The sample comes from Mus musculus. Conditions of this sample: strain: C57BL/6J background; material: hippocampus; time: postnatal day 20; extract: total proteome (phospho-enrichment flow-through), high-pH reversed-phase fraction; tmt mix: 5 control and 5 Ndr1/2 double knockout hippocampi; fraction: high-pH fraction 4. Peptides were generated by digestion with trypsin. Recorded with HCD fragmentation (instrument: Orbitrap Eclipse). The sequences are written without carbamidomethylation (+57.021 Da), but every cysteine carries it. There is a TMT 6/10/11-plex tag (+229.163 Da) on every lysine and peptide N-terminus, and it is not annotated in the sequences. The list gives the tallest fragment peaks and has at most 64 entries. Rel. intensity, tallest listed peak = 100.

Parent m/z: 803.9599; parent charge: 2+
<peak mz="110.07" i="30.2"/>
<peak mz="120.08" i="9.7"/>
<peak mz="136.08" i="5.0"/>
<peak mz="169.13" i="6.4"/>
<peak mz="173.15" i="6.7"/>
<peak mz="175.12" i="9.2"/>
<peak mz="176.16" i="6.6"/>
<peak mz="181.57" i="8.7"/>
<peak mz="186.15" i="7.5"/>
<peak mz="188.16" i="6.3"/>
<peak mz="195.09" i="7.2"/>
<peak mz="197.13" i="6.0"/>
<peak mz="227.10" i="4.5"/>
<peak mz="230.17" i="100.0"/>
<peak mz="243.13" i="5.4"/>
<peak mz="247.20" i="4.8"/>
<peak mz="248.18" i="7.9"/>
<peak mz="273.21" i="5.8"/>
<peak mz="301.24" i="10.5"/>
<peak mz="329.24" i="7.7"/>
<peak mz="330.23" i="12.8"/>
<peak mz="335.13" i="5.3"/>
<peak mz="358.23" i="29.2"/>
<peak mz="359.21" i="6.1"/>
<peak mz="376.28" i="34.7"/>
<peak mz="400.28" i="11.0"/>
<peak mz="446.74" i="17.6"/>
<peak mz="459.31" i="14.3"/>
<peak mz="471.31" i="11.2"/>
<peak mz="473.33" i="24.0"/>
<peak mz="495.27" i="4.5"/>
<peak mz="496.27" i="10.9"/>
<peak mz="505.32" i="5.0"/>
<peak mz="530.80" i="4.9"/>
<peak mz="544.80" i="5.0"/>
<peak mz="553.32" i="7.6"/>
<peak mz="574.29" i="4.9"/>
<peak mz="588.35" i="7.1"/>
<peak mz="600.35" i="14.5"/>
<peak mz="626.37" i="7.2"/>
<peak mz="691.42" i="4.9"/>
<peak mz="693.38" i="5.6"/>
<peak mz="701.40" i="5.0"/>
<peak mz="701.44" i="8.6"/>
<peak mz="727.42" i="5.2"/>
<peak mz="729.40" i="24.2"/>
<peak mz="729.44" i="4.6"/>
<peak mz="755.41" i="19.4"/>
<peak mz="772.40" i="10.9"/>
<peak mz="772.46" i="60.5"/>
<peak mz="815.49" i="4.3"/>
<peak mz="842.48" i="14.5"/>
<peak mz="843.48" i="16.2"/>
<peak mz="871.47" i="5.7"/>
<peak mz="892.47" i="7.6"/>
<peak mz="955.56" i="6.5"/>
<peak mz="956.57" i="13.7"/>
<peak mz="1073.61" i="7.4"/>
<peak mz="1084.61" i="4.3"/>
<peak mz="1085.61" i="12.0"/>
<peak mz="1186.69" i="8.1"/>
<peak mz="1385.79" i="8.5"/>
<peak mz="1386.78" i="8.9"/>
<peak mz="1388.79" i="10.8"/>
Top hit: QLEEILEM[Oxidation]K
Est. probability: 99%
Runners-up: none
Modifications: oxidation on M8
Elemental formula: C65[13C]8H125N13[15N]2O22S
Explained intensity: 37%
Organism: Mus musculus
Observed mass: 1605.905 Da
Residues whose order the peaks leave open: none
Peaks accounted for: 376.28 (y1), 358.23 (b1), 471.31 (b2), 600.35 (b3), 729.40 (b4), 842.48 (b5), 955.56 (b6), 1084.61 (b7), 459.31 (y2-64), 588.35 (y3-64), 701.44 (y4-64), 330.23 (a1), 701.40 (a4), 230.17 (intact tag)